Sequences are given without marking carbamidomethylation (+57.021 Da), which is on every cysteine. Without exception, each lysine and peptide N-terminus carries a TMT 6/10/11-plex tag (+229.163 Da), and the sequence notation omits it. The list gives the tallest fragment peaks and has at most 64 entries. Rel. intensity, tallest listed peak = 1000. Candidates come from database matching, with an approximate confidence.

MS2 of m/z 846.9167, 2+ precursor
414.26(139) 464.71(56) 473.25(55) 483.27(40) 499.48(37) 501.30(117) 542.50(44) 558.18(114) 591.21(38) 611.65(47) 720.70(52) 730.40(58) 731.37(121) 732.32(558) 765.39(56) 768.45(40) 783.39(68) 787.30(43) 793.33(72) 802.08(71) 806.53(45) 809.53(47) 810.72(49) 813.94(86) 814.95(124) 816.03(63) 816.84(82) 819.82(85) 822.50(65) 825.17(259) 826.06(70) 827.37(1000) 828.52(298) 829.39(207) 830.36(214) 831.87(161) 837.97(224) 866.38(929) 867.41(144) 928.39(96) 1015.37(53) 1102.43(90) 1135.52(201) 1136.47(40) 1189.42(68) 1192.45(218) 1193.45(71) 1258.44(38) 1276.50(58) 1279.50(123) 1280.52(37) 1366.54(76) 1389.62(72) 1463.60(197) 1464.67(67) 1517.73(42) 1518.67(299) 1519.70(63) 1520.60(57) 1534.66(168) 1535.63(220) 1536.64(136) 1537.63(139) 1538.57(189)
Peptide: PSSGPGDTSSSSLER
P(correct): 99%
Could also be: none
Modified residues: only the fixed ones | Precursor error: +1.4 ppm | Matched intensity: 54% | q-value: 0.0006 | Protein: DNA (cytosine-5)-methyltransferase 3A (Dnmt3a, O88508) | Measured neutral mass: 1691.819 Da | Stretches of unproven order: P5-D7
Interpreted peaks:
  414.26 b2
  473.25 a3
  483.27 b3-H2O
  501.30 b3
  558.18 b4
  591.21 y5
  765.39 y7
  827.37 b7
  828.52 b7+i
  837.97 precursor-H2O^2
  866.38 y8
  867.41 y8+i
  928.39 b8
  1015.37 b9
  1102.43 b10
  1135.52 y11
  1136.47 y11+i
  1189.42 b11
  1192.45 y12
  1193.45 y12+i
  1276.50 b12
  1279.50 y13
  1280.52 y13+i
  1366.54 y14
  1389.62 b13
  1518.67 b14
  1519.70 b14+i

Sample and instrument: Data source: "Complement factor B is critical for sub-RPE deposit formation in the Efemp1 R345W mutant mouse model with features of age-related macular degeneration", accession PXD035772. The origin of the sample is Mus musculus. Protein digestion was performed with trypsin. The instrument was Orbitrap Fusion Lumos, and the fragmentation method was CID. Fragments were measured at unit resolution, so match them within 0.5 m/z.